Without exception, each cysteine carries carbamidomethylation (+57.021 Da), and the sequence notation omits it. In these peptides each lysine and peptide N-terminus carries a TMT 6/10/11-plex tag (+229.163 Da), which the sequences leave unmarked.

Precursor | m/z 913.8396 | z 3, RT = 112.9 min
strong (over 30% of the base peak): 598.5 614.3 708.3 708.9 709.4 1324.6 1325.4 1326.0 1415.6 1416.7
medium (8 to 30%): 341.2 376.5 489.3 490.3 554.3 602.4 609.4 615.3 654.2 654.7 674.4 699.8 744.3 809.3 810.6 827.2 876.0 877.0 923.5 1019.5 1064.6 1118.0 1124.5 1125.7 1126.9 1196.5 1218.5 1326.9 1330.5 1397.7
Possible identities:
1. DGIVPVLSNAEPTPTCDAALLK, probability 0.99
PTMs: only the fixed ones; Formula: C115[13C]8H205N27[15N]2O38S; Explained intensity: 59%; Bond coverage: 10 of 21; Protein match: [acyl-carrier-protein] S-malonyltransferase (PCC_0309, B1X481); Order taken from the database: D1-V4, P5-L7, S8-N9, P12-T13, P14-T15, C16-D17, L21-K22
Assignments: 489.3 y2 | 602.4 y3 | 744.3 y5 | 1019.5 y7 | 609.4 y9²⁺ | 1415.6 y11 | 708.3 y11²⁺ | 614.3 b4 | 923.5 b7 | 1124.5 b9 | 598.5 b10²⁺ | 1324.6 b11 | 1397.7 y11-H2O | 810.6 b14²⁺ or b6 | 615.3 b4 iso1 | 1125.7 b9 iso1 | 1325.4 b11 iso1 | 1416.7 y11 iso1

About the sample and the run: Organism of origin: Paulinella chromatophora. Sample conditions: material: cells; channels: 10 differential centrifugation fractions plus whole cell lysate. Protease used: trypsin. The mass spectrometer used was Orbitrap Fusion Lumos, with CID as the fragmentation method. Fragment tolerance: 0.5 m/z.